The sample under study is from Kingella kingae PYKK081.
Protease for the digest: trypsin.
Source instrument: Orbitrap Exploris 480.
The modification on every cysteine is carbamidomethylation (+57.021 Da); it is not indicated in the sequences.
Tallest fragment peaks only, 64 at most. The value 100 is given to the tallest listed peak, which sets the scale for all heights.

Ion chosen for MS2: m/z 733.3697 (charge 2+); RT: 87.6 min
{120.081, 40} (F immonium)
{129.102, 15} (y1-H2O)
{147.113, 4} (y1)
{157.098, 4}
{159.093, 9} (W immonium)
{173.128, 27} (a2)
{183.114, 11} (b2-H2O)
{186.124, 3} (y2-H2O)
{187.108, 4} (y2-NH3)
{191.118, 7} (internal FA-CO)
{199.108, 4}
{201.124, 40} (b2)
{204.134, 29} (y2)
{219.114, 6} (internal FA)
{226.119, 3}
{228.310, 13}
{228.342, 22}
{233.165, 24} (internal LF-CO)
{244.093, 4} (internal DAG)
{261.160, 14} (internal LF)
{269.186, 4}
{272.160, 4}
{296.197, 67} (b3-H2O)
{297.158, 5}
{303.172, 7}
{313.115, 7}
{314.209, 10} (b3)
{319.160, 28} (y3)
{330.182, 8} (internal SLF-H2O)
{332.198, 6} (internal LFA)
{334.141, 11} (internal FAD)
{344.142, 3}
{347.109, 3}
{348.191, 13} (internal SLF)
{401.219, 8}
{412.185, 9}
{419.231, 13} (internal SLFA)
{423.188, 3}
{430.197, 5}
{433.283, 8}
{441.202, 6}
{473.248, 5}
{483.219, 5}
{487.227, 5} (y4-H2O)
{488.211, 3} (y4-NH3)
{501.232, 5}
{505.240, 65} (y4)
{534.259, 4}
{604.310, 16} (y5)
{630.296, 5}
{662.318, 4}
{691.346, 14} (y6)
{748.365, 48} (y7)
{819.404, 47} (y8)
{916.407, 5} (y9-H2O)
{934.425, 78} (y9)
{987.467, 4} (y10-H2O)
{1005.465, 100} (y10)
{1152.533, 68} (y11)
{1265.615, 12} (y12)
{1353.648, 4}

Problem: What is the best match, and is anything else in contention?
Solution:
1. LSLFADAGSVWDGK (near certain)

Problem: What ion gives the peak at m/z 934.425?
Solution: m/z: 934.425 | Ion: y9 | Description: the last 9 residues (DAGSVWDGK), charge 1+